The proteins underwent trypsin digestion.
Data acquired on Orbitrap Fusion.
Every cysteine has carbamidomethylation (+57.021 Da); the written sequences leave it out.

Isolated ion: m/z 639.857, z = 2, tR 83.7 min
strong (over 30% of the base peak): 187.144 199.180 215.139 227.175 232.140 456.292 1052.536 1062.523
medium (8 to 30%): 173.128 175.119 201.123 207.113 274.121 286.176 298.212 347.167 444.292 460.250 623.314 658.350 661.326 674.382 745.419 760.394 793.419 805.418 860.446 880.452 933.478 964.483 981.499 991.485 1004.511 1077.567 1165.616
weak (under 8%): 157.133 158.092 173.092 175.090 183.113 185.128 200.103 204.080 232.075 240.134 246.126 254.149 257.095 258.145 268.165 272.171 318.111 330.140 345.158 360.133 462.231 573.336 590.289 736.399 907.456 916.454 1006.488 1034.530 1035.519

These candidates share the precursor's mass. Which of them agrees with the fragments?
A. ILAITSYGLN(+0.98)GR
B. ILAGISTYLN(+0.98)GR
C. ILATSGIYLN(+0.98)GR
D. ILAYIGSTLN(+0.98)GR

The answer is C. A count of matched b and y ions gives 9 for A, 10 for B, 13 for C and 9 for D.

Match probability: 99%
Matched peaks:
int LA-CO 157.13
y(1)-NH3 158.09
int AT 173.09
y(1) 175.12
int LA 185.13
a(2) 199.18
b(2) 227.18
y(2) 232.14
int SGI-H2O 240.13
int SGI 258.15
int LAT-H2O 268.17
int LAT 286.18
b(3) 298.21
y(3)-NH3 330.14
y(3) 347.17
y(4) 460.25
y(5) 623.31
y(6) 736.40
y(7) 793.42
y(8) 880.45
y(9) 981.50
y(10)-H2O 1034.53
y(10) 1052.54
y(11) 1165.62